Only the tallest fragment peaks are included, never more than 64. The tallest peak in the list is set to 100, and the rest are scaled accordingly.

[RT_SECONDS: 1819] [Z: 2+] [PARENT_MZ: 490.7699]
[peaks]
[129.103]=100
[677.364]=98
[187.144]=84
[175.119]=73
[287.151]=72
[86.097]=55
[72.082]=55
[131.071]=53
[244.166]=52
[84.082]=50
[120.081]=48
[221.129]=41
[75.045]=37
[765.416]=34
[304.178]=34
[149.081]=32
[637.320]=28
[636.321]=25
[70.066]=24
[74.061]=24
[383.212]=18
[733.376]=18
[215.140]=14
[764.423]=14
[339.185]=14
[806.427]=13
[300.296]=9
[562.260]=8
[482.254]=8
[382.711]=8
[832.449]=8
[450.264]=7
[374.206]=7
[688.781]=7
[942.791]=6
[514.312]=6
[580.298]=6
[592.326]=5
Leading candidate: FRPLYER (prob. 98%)
Error: +1.3 ppm; Backbone bonds with an ion: 5 of 6; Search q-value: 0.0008; Organism: Plasmodium falciparum; Neutral mass: 979.525 Da; Order not shown by the fragments: F1-R2
Identified fragments:
y1 +R 175.119
y4 +LYE 580.298
y5^2 +P 339.185
b2 +FR 304.178
b4 +PL 514.312
b5 +Y 677.364
b6 +E 806.427
b2-NH3 287.151
b3-H2O 383.212
precursor-NH3^2 482.254
internal PLY 374.206
immonium P 70.066
immonium L/I 86.097
immonium F 120.081

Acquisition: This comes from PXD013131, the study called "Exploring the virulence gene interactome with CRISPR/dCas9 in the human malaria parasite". This one is from Plasmodium falciparum 3D7. Sample conditions: strain: 3D7. Cleaved with trypsin. Mass spectrometer Q Exactive HF-X, fragmentation HCD.